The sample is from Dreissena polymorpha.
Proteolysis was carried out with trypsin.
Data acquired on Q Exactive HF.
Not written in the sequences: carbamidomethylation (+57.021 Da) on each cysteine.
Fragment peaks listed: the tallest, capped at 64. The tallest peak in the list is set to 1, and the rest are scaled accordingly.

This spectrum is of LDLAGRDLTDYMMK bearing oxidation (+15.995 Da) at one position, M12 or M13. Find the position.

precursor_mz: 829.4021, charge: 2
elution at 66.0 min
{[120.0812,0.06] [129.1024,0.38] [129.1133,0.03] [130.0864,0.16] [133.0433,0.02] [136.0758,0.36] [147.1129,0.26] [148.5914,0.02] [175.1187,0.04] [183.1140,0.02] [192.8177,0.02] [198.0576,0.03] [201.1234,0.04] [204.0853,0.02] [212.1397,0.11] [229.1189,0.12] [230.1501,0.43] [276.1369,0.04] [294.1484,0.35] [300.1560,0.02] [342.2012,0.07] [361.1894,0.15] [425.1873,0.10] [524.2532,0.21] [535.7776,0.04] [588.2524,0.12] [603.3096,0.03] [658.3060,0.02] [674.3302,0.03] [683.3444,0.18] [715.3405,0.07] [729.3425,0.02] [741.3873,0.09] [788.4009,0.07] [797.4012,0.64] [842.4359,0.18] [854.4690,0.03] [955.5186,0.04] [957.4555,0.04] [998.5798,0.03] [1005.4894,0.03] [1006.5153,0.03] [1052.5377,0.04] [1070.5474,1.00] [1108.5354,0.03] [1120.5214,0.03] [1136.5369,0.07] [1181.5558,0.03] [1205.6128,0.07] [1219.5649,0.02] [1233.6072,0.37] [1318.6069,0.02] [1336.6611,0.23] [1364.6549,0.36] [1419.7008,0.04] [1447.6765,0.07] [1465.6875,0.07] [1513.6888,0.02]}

y_2 at 294.1484 and b_12 at 1364.6549 can be explained by M13 but not by M12. Site: M13. Peptide: LDLAGRDLTDYMM[Oxidation]K.

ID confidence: very high, 99%
Peak annotations:
m/z 147.1129: y_1
m/z 294.1484: y_2
m/z 425.1873: y_3
m/z 588.2524: y_4
m/z 715.3405: y_12²⁺
m/z 229.1189: b_2
m/z 342.2012: b_3
m/z 741.3873: b_7
m/z 854.4690: b_8
m/z 955.5186: b_9
m/z 1070.5474: b_10
m/z 535.7776: b_10²⁺
m/z 1233.6072: b_11
m/z 1364.6549: b_12
m/z 129.1024: y_1-H2O
m/z 130.0864: y_1-NH3
m/z 230.1501: y_2-CH4SO
m/z 276.1369: y_2-H2O
m/z 361.1894: y_3-CH4SO
m/z 524.2532: y_4-CH4SO
m/z 1181.5558: y_10-CH4SO
m/z 683.3444: y_12-CH4SO²⁺
m/z 1052.5377: b_10-H2O
m/z 201.1234: a_2
m/z 1205.6128: a_11
m/z 1336.6611: a_12
m/z 797.4012: p-CH4SO²⁺
m/z 300.1560: int DLA
m/z 129.1133: immonium R
m/z 136.0758: immonium Y